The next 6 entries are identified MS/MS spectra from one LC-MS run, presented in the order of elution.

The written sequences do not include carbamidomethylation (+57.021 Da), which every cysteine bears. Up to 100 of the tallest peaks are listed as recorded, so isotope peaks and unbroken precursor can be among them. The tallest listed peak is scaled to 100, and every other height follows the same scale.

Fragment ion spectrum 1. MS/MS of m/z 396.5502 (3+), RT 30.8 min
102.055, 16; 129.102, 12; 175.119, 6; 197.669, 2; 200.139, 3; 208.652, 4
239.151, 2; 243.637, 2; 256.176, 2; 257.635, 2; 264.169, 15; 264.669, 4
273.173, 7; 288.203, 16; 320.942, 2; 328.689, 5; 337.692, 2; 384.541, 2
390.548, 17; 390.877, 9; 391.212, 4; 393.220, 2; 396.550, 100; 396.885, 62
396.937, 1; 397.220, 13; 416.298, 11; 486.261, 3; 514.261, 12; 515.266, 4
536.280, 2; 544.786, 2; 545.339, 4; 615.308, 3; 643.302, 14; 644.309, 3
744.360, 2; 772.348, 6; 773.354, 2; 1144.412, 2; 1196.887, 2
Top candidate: VREEEEKLR
Certainty: secure
Modifications: none
Chemical formula: C49H86N16O18
Precursor mass error: -1.5 ppm
Ion assignments: Imm-E at 102.055; y1 at 175.119; y3-NH3^2 at 200.139; y3^2 at 208.652; b2-NH3 at 239.151; b2 at 256.176; b4^2 at 257.635; y4-H2O^2 at 264.169; y4-H2O^2+i at 264.669; y4^2 at 273.173; y2 at 288.203; y5-H2O^2 at 328.689; y5^2 at 337.692; prec-H2O^3 at 390.548; prec-NH3^3 at 390.877; prec-NH3^3+i at 391.212; prec^3 at 396.550; prec^3+i at 396.885; prec^3+2i at 397.220; y3 at 416.298; b4 at 514.261; b4+i at 515.266; y8-NH3^2 at 536.280; y8^2 at 544.786; y4 at 545.339; a5 at 615.308; b5 at 643.302; b5+i at 644.309; b6 at 772.348; b6+i at 773.354

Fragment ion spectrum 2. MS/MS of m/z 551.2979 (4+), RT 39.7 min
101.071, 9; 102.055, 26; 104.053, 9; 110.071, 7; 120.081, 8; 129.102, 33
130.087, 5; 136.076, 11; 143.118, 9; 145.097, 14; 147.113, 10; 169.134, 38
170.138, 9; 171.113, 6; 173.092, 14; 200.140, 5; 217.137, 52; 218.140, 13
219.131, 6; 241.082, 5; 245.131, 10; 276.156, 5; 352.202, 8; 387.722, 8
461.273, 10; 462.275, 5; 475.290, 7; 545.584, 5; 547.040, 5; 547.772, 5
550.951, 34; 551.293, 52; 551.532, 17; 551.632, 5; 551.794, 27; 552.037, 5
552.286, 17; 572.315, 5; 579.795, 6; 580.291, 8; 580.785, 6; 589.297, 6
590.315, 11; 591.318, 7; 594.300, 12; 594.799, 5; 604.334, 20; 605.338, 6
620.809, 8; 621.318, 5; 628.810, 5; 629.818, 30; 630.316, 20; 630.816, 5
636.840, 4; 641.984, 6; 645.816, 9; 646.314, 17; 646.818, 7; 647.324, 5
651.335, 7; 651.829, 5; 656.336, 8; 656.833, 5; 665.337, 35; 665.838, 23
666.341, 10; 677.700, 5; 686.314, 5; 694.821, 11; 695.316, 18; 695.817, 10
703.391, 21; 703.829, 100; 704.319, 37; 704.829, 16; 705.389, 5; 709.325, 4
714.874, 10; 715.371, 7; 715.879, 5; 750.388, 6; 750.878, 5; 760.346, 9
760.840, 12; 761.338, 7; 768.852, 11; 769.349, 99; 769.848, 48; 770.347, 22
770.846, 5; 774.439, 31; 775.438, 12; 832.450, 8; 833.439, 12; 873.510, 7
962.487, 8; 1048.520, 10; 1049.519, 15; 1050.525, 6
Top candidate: TAAKKETAEEGAAAVAVEEAKK
Certainty: secure
Modifications: none
Chemical formula: C93H160N26O35
Precursor mass error: +3.9 ppm
Ion assignments: Imm-E at 102.055; y1-H2O at 129.102; y1-NH3 at 130.087; a2 at 145.097; y1 at 147.113; b2 at 173.092; y6^2 at 352.202; y7^2 at 387.722; y4 at 475.290; prec-NH3^4 at 547.040; prec^4 at 551.293; y12^2 at 572.315; b12^2 at 594.300; b12^2+i at 594.799; y5 at 604.334; y5+i at 605.338; b13-H2O^2 at 620.809; b13^2 at 629.818; b13^2+i at 630.316; b13^2+2i at 630.816; y13^2 at 636.840; b14-H2O^2 at 656.336; b14-H2O^2+i at 656.833; b14^2 at 665.337; b14^2+i at 665.838; b14^2+2i at 666.341; y6 at 703.391; b15^2 at 714.874; b15^2+i at 715.371; b15^2+2i at 715.879; b16^2 at 750.388; y7 at 774.439; y7+i at 775.438; y8 at 873.510

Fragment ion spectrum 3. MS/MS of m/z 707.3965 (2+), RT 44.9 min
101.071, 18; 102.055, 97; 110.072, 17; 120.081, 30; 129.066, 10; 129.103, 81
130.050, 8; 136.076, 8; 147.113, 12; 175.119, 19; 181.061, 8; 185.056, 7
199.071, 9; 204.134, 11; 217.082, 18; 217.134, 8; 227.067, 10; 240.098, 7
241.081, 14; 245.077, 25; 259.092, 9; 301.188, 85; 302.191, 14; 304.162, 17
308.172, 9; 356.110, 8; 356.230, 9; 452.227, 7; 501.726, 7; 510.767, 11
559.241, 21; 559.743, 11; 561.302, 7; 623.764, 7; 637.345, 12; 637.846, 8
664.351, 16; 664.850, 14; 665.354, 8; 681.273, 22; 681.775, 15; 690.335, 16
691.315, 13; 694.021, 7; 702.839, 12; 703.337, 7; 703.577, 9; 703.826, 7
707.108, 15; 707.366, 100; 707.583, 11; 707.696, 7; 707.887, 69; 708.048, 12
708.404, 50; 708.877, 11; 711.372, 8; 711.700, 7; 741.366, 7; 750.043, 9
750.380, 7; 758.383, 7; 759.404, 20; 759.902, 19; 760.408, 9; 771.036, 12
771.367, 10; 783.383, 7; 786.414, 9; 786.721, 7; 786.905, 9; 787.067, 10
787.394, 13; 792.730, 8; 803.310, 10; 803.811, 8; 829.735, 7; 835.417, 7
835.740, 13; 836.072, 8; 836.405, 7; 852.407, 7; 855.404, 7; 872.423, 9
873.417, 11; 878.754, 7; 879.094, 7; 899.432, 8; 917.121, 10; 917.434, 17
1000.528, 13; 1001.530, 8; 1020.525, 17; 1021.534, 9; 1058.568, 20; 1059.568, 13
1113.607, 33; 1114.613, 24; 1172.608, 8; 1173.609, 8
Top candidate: KLNPYNAQALPGK
Certainty: secure
Modifications: none
Chemical formula: C64H104N18O18
Precursor mass error: +0.6 ppm
Ion assignments: Imm-Q at 101.071; y1-H2O at 129.103; Imm-Y at 136.076; y1 at 147.113; y2 at 204.134; y3 at 301.188; y3+i at 302.191; b3 at 356.230; b9 at 1000.528; b9+i at 1001.530; y10 at 1058.568; y10+i at 1059.568; b10 at 1113.607; b10+i at 1114.613; y11 at 1172.608; y11+i at 1173.609

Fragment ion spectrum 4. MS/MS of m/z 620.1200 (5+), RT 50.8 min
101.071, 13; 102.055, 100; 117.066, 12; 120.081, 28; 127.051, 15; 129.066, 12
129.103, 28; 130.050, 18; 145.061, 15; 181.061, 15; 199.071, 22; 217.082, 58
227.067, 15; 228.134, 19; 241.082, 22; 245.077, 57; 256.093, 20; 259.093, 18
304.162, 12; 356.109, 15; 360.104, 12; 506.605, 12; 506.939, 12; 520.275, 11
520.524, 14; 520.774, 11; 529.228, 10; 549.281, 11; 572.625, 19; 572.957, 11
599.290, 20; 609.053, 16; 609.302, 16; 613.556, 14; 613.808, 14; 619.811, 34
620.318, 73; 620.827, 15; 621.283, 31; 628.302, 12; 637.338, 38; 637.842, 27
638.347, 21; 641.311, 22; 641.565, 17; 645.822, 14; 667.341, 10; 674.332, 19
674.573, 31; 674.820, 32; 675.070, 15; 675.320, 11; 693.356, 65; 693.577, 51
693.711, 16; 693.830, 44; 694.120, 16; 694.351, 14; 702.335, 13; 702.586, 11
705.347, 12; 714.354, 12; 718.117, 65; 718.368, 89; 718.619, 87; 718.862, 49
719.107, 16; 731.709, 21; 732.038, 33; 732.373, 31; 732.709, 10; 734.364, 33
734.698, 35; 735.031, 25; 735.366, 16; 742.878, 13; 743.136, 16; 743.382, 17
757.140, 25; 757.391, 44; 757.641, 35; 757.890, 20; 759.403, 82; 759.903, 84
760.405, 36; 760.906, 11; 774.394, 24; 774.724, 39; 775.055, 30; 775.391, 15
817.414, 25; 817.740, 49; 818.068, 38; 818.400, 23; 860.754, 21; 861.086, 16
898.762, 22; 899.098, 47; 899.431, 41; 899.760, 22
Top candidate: AGVVGRQDISDVARNEGVSVTETKVGCHR
Certainty: probable
Modifications: only the fixed ones
Chemical formula: C126H214N44O45S
Precursor mass error: +3.4 ppm
Ion assignments: a2 at 101.071; Imm-E at 102.055; b2 at 129.066; b3 at 228.134; y4 at 529.228; y5 at 628.302; y19^3 at 705.347; y20^3 at 734.364; y20^3+i at 734.698; y20^3+2i at 735.031; y20^3+3i at 735.366

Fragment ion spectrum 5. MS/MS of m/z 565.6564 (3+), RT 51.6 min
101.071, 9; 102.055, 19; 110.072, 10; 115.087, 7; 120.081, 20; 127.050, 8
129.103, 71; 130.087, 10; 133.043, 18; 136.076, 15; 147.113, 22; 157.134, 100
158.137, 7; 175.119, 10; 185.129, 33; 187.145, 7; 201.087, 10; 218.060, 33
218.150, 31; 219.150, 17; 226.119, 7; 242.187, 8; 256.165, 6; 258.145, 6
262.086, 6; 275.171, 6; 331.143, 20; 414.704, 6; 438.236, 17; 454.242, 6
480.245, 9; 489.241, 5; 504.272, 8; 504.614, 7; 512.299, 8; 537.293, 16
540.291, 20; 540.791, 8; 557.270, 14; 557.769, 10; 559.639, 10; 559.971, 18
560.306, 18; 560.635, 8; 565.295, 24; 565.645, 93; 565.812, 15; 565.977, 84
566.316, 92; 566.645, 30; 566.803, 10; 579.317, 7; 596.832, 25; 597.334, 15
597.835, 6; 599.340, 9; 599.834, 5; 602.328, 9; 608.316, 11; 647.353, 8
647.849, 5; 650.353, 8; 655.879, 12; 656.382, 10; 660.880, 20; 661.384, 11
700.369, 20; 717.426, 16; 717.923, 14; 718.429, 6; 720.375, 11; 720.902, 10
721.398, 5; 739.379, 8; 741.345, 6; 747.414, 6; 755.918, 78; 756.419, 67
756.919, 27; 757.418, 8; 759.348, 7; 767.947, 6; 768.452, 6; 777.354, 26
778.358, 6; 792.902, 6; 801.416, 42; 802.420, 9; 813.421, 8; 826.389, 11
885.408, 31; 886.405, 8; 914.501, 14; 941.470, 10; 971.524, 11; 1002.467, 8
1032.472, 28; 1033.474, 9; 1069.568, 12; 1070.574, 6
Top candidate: AIAEIKKQYAVFDAK
Certainty: secure
Modifications: none
Chemical formula: C79H127N19O22
Precursor mass error: +4.2 ppm
Ion assignments: Imm-Q at 101.071; Imm-E at 102.055; Imm-F at 120.081; y1-H2O at 129.103; y1-NH3 at 130.087; Imm-Y at 136.076; y1 at 147.113; a2 at 157.134; a2+i at 158.137; b2 at 185.129; y2 at 218.150; b3 at 256.165; y4 at 480.245; y5 at 579.317; y10^2 at 599.340; y6 at 650.353; y11^2 at 655.879; y11^2+i at 656.382; y13-NH3^2 at 747.414; y13^2 at 755.918; y13^2+i at 756.419; y13^2+2i at 756.919; y13^2+3i at 757.418; y7 at 813.421; y8 at 941.470; y9 at 1069.568; y9+i at 1070.574
Another precursor seems to contribute: CGLTYVYQK [z=2] - b2 at 218.060; y2 at 275.171; b3 at 331.143; y3 at 438.236; y5 at 700.369; y6 at 801.416; y7 at 914.501; y8 at 971.524

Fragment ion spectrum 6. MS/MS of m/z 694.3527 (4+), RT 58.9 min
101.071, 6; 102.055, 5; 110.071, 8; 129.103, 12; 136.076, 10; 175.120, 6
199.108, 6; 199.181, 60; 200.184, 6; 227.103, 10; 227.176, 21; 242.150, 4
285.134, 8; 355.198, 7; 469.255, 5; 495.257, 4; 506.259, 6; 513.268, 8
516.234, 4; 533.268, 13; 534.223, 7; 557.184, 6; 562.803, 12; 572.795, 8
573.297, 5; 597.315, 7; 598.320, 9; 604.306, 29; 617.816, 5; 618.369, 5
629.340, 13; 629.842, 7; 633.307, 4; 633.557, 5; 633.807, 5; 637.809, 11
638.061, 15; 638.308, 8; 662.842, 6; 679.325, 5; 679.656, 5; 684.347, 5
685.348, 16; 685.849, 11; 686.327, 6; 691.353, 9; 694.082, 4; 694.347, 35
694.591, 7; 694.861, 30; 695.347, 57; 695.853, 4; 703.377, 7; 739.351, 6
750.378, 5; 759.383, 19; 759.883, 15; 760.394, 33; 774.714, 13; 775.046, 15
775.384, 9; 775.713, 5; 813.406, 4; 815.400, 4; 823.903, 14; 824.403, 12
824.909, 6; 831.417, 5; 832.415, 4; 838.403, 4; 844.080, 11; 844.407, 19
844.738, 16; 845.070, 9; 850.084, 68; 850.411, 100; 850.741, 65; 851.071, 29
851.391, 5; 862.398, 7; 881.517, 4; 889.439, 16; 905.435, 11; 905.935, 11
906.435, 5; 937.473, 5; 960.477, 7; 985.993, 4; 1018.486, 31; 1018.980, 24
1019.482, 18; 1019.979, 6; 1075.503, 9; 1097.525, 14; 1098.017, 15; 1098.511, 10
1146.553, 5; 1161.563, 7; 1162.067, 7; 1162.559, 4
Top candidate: LLPEKGTPEYEEMINNHEKAYLR
Certainty: secure
Modifications: none
Chemical formula: C123H192N32O39S
Precursor mass error: +2.6 ppm
Ion assignments: Imm-E at 102.055; Imm-H at 110.071; Imm-Y at 136.076; y1 at 175.120; int(TP) at 199.108; a2 at 199.181; a2+i at 200.184; int(PE) at 227.103; b2 at 227.176; int(PEK) at 355.198; int(PEKGT) at 513.268; y9^2 at 572.795; y9^2+i at 573.297; y10^2 at 629.340; y10^2+i at 629.842; y21^4 at 637.809; y21^4+i at 638.061; y21^4+2i at 638.308; y16^3 at 679.325; y16^3+i at 679.656; y12-H2O^2 at 750.378; y12^2 at 759.383; y12^2+i at 759.883; y19^3 at 774.714; y19^3+i at 775.046; y19^3+2i at 775.384; y19^3+3i at 775.713; y13-NH3^2 at 815.400; y13^2 at 823.903; y13^2+i at 824.403; y13^2+2i at 824.909; y21^3 at 850.084; y21^3+i at 850.411; y21^3+2i at 850.741; y21^3+3i at 851.071; y14^2 at 905.435; y14^2+i at 905.935; y14^2+2i at 906.435; y16^2 at 1018.486; y16^2+i at 1018.980; y16^2+2i at 1019.482; y16^2+3i at 1019.979; y18^2 at 1097.525; y19^2 at 1161.563; y19^2+i at 1162.067; y19^2+2i at 1162.559

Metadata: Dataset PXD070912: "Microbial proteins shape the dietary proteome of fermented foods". Recorded for this sample: material: tempeh; extract: SDS lysate, S-Trap tryptic peptides. Enzymatic digestion was performed using trypsin. MS instrument: Orbitrap Exploris 480 | fragmentation: HCD.